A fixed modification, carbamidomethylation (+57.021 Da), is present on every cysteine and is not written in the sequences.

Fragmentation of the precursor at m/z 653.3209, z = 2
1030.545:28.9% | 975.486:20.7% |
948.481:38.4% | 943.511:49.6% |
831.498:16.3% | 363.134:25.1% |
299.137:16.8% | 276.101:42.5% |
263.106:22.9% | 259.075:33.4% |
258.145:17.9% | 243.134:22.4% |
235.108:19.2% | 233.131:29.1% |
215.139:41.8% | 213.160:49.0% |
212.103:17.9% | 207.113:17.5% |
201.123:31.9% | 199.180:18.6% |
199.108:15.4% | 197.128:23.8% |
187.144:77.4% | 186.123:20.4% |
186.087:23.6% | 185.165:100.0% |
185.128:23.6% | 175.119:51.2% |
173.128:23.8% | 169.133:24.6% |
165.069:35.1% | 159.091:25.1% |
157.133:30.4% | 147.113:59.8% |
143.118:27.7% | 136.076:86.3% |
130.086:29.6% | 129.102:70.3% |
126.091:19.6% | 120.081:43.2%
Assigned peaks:
147.113: y1+ +K
943.511: y9+
1030.545: y10+ +S
276.101: b2+ +M(+15.99)Q
363.134: b3+ +S
129.102: y1-H2O+
130.086: y1-NH3+
212.103: b2-CH4SO+
259.075: b2-NH3+
299.137: b3-CH4SO+
Potential peptides:
1. M(+15.99)QSPVVDALSDK (90%)
Modified residues: oxidation on M1 | Elemental formula: C54H92N14O21S | Monoisotopic mass: 1304.6282 Da | Cleavages seen: 3 of 11

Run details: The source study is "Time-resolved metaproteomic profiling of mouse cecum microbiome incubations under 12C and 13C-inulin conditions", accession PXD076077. The digestion used trypsin. The peptide ions were fragmented by HCD; the mass spectrometer was Orbitrap Fusion.